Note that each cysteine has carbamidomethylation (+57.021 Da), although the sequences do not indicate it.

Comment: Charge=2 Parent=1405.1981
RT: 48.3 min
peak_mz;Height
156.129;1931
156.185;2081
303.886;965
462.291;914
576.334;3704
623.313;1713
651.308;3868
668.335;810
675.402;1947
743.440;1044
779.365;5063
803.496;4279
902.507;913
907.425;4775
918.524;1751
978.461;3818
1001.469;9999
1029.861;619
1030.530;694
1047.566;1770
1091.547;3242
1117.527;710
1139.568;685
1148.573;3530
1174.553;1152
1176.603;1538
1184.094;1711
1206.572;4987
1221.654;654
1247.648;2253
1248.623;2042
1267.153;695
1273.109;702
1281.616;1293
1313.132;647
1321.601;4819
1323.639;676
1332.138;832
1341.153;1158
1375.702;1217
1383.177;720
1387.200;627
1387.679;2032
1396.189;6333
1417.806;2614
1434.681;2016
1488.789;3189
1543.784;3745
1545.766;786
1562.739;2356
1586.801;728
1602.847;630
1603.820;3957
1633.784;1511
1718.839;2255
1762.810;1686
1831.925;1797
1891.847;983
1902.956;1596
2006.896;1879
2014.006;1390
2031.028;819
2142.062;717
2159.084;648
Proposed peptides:
* ALQ[Deamidated]EAHQQALDDLQAEEDKVNTLTK [very high]
PTMs: deamidation on Q3
Error: +1.4 ppm
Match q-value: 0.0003
Protein: Myosin-7 (MYH7, P12883)
Precursor neutral mass: 2808.382 Da
Stretches of unproven order: A1-L2, Q3-E4, T22-L23
Fragment annotation:
- 462.291: y4
- 576.334: y5
- 623.313: a6
- 651.308: b6
- 675.402: y6
- 779.365: b7
- 803.496: y7
- 907.425: b8
- 918.524: y8
- 978.461: b9
- 1030.530: y9-NH3
- 1047.566: y9
- 1091.547: b10
- 1117.527: b20(2+)
- 1139.568: y20-H2O(2+)
- 1148.573: y20(2+)
- 1174.553: b21(2+)
- 1176.603: y10
- 1184.094: y21(2+)
- 1206.572: b11
- 1247.648: y11
- 1273.109: b23-NH3(2+)
- 1281.616: b23(2+)
- 1313.132: y23(2+)
- 1321.601: b12
- 1323.639: b24-NH3(2+)
- 1332.138: b24(2+)
- 1375.702: y12
- 1396.189: precursor-H2O(2+)
- 1434.681: b13
- 1488.789: y13
- 1562.739: b14
- 1586.801: y14-NH3
- 1603.820: y14
- 1633.784: b15
- 1718.839: y15
- 1762.810: b16
- 1831.925: y16
- 1891.847: b17
- 1902.956: y17
- 2006.896: b18
- 2014.006: y18-NH3
- 2031.028: y18
- 2142.062: y19-NH3
- 2159.084: y19

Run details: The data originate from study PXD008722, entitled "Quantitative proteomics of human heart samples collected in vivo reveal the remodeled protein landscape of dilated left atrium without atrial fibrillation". The sample under study is from Homo sapiens. Peptides were generated by digestion with trypsin. Which instrument and fragmentation? Q Exactive and HCD.